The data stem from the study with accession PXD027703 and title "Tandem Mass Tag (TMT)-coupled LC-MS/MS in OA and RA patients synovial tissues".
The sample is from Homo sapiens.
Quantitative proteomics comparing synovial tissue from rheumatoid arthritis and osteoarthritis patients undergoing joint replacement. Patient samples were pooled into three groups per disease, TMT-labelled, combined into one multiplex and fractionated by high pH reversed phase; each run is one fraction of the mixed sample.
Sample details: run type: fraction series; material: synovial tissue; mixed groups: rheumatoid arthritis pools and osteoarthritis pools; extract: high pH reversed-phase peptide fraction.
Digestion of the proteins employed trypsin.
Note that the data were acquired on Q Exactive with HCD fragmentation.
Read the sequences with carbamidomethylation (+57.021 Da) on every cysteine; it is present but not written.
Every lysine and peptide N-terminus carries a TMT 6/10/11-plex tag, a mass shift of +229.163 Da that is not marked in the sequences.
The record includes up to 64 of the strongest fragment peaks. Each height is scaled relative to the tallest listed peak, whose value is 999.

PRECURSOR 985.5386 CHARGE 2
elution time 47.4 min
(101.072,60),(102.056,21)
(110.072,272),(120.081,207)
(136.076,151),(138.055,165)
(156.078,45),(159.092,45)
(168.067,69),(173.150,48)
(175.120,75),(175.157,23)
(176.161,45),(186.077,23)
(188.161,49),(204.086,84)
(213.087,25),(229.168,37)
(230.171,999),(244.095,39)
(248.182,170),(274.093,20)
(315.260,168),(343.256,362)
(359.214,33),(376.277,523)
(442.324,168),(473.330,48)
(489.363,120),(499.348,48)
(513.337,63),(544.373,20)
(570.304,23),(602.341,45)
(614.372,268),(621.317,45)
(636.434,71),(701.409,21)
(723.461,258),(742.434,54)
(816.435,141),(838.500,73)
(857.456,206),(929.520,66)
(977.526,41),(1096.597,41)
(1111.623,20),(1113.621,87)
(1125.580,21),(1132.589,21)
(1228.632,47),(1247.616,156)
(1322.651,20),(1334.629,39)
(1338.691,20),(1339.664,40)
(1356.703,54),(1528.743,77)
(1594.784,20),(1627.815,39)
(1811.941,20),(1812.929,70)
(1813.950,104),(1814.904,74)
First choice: LVGDQDQFDSFLK (prob. 99%)
Modifications: only the fixed ones; Formula: C84[13C]8H142N18[15N]2O27; Theoretical neutral mass: 1969.0562 Da; Precursor error: +3.3 ppm; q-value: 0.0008; Taxon: Homo sapiens
Annotation: intact tag (230.171), y1 (376.277), b1 (343.256), b4 (614.372), y4 (723.461), imm F (120.081), b6 (857.456), b2 (442.324), a1 (315.260), b9 (1247.616), y2 (489.363), y7 (1113.621), y11 (1528.743), y5 (838.500), y3 (636.434), imm Q (101.072), b5 (742.434), y9 (1356.703), b3 (499.348), y8 (1228.632), y7-NH3 (1096.597), y9-NH3 (1339.664), internal DQ (244.095), y12 (1627.815), b10 (1334.629), b8 (1132.589), b12 (1594.784), y9-H2O (1338.691)